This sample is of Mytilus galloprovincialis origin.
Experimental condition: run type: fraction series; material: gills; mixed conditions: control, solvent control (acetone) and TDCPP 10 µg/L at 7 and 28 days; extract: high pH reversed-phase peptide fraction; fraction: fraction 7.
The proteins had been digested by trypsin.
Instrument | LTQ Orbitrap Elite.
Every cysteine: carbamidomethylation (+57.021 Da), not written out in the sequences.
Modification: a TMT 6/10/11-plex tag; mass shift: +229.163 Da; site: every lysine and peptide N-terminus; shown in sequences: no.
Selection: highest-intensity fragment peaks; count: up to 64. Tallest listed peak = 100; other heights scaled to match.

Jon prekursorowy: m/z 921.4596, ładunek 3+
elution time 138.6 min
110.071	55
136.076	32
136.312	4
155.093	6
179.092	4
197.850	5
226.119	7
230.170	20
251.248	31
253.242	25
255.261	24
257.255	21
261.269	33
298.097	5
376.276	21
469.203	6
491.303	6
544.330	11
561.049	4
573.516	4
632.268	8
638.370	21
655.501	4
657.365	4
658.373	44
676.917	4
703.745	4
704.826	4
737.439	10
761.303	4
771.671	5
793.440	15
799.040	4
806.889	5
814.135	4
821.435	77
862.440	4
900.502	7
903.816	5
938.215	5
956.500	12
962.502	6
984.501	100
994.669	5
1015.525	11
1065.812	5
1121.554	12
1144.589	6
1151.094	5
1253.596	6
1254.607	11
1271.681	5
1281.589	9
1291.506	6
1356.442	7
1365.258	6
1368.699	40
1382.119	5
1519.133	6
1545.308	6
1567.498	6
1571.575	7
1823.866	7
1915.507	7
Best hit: LSNNYYHCIPQQDYVFDK (0.99)
Mods: only the fixed ones | Elemental formula: C120[13C]8H186N28[15N]2O36S | Precursor mass error: -0.2 ppm | Matched intensity: 62% | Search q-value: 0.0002 | Protein match: Poly [ADP-ribose] polymerase (MGAL_10B032600, A0A8B6CYA7) | Position in protein: 1705-1722 | Taxon: Mytilus galloprovincialis | Measured neutral mass: 2761.357 Da | Residues the ladder does not order: L1-N3, P10-Q12
Fragment ions: y1 at 376.276; y2 at 491.303; y3 at 638.370; y4 at 737.439; y5 at 900.502; y6 at 1015.525; y9 at 1368.699; b3 at 544.330; b4 at 658.373; b5 at 821.435; b6 at 984.501; b7 at 1121.554; b8 at 1281.589; a5 at 793.440; a6 at 956.500; a8 at 1253.596; int PQ at 226.119; int HC at 298.097; int PQQD at 469.203; int PQQDY at 632.268; imm(H) at 110.071; imm(Y) at 136.076; intact tag at 230.170